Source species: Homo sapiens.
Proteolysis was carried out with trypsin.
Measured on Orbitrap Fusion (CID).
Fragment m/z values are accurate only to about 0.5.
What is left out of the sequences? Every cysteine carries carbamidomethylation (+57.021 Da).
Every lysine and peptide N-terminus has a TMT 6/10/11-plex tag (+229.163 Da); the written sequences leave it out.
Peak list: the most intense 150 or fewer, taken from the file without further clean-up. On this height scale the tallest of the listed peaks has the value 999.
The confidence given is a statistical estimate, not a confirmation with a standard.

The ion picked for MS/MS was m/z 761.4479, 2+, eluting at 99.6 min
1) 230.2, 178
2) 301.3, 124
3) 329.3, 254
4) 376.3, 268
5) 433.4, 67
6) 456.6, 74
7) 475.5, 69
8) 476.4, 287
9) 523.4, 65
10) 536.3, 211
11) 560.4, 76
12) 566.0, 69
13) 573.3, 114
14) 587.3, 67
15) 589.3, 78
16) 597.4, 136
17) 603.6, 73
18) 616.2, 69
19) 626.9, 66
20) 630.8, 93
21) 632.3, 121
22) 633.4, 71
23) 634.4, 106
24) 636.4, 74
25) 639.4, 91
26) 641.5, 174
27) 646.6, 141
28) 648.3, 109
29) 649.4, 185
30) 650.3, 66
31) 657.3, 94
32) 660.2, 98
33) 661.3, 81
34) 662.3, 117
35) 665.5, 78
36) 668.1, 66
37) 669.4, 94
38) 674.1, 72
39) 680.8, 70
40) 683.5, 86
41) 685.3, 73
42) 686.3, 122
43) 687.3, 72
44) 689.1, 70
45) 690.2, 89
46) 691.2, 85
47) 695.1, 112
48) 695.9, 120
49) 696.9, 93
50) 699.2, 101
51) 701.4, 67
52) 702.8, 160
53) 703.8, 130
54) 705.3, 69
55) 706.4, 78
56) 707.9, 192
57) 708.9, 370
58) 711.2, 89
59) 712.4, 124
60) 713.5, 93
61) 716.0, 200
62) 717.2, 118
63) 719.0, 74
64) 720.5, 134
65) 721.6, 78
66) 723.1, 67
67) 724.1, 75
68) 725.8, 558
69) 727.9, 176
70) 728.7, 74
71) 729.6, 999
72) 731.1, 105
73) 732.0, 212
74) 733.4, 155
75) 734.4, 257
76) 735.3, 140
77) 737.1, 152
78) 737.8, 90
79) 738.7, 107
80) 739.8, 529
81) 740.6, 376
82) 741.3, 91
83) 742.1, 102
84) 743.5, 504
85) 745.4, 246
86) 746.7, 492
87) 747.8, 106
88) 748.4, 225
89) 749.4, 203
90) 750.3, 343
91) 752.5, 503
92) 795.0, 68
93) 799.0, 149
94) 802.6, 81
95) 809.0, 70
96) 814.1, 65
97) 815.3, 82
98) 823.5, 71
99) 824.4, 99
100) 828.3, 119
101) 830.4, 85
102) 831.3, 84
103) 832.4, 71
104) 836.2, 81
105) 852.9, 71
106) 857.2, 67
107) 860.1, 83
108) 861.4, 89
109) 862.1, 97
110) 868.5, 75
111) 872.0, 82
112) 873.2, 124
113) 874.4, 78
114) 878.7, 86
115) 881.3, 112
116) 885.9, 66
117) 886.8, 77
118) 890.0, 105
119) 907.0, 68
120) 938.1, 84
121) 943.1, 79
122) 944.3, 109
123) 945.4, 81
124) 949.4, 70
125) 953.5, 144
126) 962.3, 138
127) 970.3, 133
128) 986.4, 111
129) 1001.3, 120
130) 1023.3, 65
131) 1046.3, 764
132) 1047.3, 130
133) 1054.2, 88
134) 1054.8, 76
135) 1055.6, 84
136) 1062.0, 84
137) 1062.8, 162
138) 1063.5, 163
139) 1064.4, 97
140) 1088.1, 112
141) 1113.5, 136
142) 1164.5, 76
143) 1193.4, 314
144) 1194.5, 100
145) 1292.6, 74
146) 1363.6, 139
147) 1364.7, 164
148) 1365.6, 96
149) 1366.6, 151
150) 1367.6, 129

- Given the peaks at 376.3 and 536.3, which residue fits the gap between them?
  A residue mass of 160.0, that of cysteine (C) with carbamidomethylation, matches the observed gap of 160.0.

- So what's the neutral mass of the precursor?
  The expression (m/z − 1.00728) × 2 evaluates to 1520.881 Da.

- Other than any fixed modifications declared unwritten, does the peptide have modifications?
  None to report.

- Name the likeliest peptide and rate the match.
  VFPSNVICK (confident, 99%)

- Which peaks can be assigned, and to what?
    376.3 y1
  536.3 y2
  649.4 y3
  748.4 y4
  949.4 y6
  1046.3 y7
  1193.4 y8
  597.4 y8++
  329.3 b1
  476.4 b2
  573.3 b3
  301.3 a1
  752.5 precursor-H2O++
  650.3 y3 iso1
  1047.3 y7 iso1
  1194.5 y8 iso1

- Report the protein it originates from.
  F-box DNA helicase 1 (FBH1, Q8NFZ0), residues 501 to 509.

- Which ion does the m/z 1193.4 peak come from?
  m/z 1193.4 represents y8, namely the last 8 residues (FPSNVICK), charge 1+.

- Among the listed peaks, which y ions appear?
  y1, y2, y3, y4, y6, y7 and y8.

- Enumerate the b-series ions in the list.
  b1, b2 and b3.